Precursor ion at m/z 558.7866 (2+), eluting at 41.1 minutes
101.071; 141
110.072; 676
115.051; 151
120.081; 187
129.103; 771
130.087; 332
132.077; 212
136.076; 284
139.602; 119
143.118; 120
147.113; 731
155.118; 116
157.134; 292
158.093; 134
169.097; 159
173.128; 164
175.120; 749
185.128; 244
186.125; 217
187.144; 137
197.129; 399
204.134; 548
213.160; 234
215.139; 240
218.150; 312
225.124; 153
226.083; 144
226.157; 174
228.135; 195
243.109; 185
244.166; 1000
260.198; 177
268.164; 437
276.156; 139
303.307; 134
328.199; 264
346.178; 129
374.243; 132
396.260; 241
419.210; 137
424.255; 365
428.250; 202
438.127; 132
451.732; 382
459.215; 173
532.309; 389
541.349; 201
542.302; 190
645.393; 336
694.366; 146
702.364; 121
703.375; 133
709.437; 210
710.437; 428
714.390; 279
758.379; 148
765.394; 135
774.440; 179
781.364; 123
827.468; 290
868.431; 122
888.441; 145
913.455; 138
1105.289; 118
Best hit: GGNNELGTAVGK, secure, 99%
Cleavages seen: 7 of 11
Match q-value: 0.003
Peptide ends: one end was not made by the enzyme
Peak identities:
- 147.113: y1 +K
- 204.134: y2 +G
- 374.243: y4 +AV
- 532.309: y6 +GT
- 645.393: y7 +L
- 774.440: y8 +E
- 115.051: b2 +GG
- 129.103: y1-H2O
- 130.087: y1-NH3
- 186.125: y2-H2O

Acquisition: Protease: trypsin. Fragmentation method: HCD.